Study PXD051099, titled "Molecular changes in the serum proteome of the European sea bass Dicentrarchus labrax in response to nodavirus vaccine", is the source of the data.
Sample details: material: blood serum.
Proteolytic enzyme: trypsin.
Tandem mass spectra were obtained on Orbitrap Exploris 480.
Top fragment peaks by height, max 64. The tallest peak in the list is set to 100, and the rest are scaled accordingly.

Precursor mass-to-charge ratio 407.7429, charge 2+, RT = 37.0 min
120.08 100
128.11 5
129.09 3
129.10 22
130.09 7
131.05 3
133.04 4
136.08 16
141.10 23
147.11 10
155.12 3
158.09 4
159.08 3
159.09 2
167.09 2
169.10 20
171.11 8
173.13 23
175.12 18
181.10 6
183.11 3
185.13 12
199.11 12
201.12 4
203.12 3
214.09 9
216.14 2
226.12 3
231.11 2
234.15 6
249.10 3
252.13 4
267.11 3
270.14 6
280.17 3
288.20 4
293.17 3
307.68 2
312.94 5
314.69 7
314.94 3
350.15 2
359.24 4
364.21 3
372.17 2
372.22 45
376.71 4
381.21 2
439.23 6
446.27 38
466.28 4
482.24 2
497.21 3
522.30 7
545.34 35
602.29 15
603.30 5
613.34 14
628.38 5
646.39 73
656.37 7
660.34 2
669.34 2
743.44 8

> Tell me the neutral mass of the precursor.
In daltons, 813.471, from (m/z − 1.00728) × 2.

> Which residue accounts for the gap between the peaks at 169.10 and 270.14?
The residue mass of threonine (T) is 101.05, which matches the gap of 101.04.

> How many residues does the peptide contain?
Residue count: 8.

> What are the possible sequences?
APTVSALR
ID confidence: secure

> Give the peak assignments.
{"646.39": "y6", "372.22": "y7++", "446.27": "y4", "545.34": "y5", "141.10": "a2", "173.13": "int(TV-CO)", "169.10": "b2", "175.12": "y1", "199.11": "int(PT)", "185.13": "int(AL)", "171.11": "int(PT-CO)", "743.44": "y7", "314.69": "y6-H2O++", "270.14": "b3", "181.10": "int(PT-H2O)", "628.38": "y6-H2O", "359.24": "y3", "201.12": "int(TV)", "158.09": "y1-NH3", "252.13": "b3-H2O", "288.20": "y2", "159.08": "int(SA)", "183.11": "int(TV-H2O)"}

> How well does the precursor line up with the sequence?
Compared with the calculated m/z (407.7427), the error amounts to +0.5 ppm.

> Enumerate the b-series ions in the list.
b2 and b3.

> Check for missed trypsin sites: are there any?
No missed cleavages.

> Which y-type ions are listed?
y1, y2, y3, y4, y5, y6 and y7.